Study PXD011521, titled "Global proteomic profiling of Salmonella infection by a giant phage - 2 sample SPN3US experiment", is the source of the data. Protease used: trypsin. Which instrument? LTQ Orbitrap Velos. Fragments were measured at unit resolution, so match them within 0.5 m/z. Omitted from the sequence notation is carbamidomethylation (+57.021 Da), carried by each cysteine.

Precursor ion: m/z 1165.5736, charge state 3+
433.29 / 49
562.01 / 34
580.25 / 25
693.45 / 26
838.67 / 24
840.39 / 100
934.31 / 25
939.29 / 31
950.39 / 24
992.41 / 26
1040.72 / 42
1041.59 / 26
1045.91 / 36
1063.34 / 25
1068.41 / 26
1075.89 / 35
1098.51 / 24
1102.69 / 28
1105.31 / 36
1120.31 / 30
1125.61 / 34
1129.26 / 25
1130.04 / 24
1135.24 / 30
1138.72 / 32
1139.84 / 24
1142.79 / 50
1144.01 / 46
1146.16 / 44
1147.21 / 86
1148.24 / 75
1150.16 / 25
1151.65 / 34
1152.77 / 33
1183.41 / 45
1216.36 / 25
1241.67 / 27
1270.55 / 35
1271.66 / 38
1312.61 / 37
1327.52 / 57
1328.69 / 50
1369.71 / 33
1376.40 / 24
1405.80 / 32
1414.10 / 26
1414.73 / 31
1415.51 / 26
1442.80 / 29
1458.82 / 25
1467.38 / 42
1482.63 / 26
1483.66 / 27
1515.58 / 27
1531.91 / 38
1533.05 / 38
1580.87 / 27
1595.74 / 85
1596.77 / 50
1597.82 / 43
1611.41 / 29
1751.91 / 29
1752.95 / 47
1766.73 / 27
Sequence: SAGIIAVNLNDGDELIGVDLTSGSDEVM(ox)LFSAAGK, probability 0.99
Monoisotopic mass: 3493.7134 Da; Intensity explained: 36%
Annotation:
433.29 / 49 y5
562.01 / 34 unknown
580.25 / 25 y6
693.45 / 26 y7
838.67 / 24 unknown
840.39 / 100 y8
934.31 / 25 b19++
939.29 / 31 unknown
950.39 / 24 y19++
992.41 / 26 unknown
1040.72 / 42 unknown
1041.59 / 26 unknown
1045.91 / 36 unknown
1063.34 / 25 y21++
1068.41 / 26 y10
1075.89 / 35 unknown
1098.51 / 24 unknown
1102.69 / 28 unknown
1105.31 / 36 unknown
1120.31 / 30 unknown
1125.61 / 34 b12
1129.26 / 25 unknown
1130.04 / 24 unknown
1135.24 / 30 unknown
1138.72 / 32 unknown
1139.84 / 24 unknown
1142.79 / 50 unknown
1144.01 / 46 unknown
1146.16 / 44 unknown
1147.21 / 86 unknown
1148.24 / 75 unknown
1150.16 / 25 unknown
1151.65 / 34 unknown
1152.77 / 33 unknown
1183.41 / 45 y11
1216.36 / 25 unknown
1241.67 / 27 unknown
1270.55 / 35 y12
1271.66 / 38 y25++
1312.61 / 37 unknown
1327.52 / 57 y13
1328.69 / 50 unknown
1369.71 / 33 b14
1376.40 / 24 unknown
1405.80 / 32 unknown
1414.10 / 26 unknown
1414.73 / 31 y14
1415.51 / 26 unknown
1442.80 / 29 unknown
1458.82 / 25 unknown
1467.38 / 42 unknown
1482.63 / 26 b15 or y29-H2O++
1483.66 / 27 unknown
1515.58 / 27 y15
1531.91 / 38 b30++
1533.05 / 38 unknown
1580.87 / 27 unknown
1595.74 / 85 b16
1596.77 / 50 b16 isotope
1597.82 / 43 unknown
1611.41 / 29 unknown
1751.91 / 29 b18
1752.95 / 47 unknown
1766.73 / 27 unknown